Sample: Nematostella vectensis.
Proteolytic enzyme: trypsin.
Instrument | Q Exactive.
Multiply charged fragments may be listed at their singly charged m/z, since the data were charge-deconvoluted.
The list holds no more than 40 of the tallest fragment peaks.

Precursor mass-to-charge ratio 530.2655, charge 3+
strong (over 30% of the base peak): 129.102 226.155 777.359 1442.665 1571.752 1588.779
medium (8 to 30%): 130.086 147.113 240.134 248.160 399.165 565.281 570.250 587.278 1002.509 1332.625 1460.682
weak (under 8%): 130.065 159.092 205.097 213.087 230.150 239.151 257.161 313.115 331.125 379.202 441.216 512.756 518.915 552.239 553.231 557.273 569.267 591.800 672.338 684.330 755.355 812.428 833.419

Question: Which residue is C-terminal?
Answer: K (lysine).

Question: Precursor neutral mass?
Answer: The m/z less the proton mass (1.00728), all multiplied by 3, is 1587.775 Da.

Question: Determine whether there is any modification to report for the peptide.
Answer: No modification to report.

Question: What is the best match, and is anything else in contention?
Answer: KQSNEPKPDWMTK, 99%

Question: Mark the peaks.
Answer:
y(1)-H2O	129.10
y(6)	777.36
p	1588.78
internal-PK	226.16
b(12)	1442.67
y(8)	1002.51
y(11)	1332.63
y(4)	565.28
b(5)-NH3	570.25
b(5)	587.28
y(12)	1460.68
y(1)	147.11
y(2)	248.16
y(1)-NH3	130.09
internal-PDW	399.17
b(2)-NH3	240.13
imm W	159.09
internal-PD	213.09
y(2)-H2O	230.15
b(2)	257.16
y(3)	379.20
internal-SNE-H2O	313.12
b(5)-H2O	569.27
internal-SNE	331.13
b(6)	684.33
internal-PKPDWM	755.36
b(2)-H2O	239.15
b(9) 2+	512.76
b(7)	812.43
y(9)-H2O 2+	557.27

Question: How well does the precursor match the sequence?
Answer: Compared with the calculated m/z (530.2645), the error amounts to +2.0 ppm.

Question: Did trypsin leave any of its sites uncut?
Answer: Yes, 1: after K1.

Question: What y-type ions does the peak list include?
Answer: y1, y2, y3, y4, y6, y8, y11 and y12.

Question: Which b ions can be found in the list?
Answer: b2, b5, b6, b7, b9 and b12.